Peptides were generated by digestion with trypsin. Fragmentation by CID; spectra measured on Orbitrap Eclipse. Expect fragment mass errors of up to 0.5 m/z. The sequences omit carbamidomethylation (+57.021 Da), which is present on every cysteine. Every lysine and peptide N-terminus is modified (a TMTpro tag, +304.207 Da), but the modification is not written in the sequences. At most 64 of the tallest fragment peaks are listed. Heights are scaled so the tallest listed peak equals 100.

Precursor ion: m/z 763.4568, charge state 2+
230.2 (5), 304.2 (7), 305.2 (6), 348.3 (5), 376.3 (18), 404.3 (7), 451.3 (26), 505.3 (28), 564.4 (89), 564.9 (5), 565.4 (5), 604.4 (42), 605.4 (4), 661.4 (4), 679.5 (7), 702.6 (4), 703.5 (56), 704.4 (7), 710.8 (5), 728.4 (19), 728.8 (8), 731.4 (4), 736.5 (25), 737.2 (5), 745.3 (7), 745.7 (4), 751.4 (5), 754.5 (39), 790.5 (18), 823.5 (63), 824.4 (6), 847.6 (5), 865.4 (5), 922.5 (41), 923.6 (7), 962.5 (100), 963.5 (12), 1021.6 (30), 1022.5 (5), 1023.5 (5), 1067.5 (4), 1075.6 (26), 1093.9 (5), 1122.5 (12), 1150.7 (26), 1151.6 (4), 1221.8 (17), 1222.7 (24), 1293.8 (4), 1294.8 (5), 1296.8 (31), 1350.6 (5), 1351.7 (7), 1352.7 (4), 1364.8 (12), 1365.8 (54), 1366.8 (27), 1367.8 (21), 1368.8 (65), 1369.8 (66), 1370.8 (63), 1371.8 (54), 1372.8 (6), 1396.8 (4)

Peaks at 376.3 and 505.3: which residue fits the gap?
Gap: 129.0 | Match: glutamate (E) | Residue mass: 129.0

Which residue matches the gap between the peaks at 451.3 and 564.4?
Observed difference: 113.1. Matching residue: leucine or isoleucine (L/I). Residue mass: 113.1.

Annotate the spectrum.
mz,ion
451.3,y1 +K
564.4,y2 +L
679.5,y3 +D
736.5,y4 +G
823.5,y5 +S
922.5,y6 +V
1021.6,y7 +V
1150.7,y8 +E
376.3,b1 +A
505.3,b2 +E
604.4,b3 +V
703.5,b4 +V
790.5,b5 +S
847.6,b6 +G
962.5,b7 +D
1075.6,b8 +L
661.4,y3-H2O
348.3,a1
754.5,precursor-H2O++
605.4,b3 M+1
704.4,b4 M+1
824.4,y5 M+1
923.6,y6 M+1
963.5,b7 M+1
1022.5,y7 M+1
1151.6,y8 M+1

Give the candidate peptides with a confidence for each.
* AEVVSGDLK - 0.99

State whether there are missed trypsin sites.
Count: 0.

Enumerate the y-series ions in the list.
y1, y2, y3, y4, y5, y6, y7 and y8.

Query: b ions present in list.
b1, b2, b3, b4, b5, b6, b7 and b8.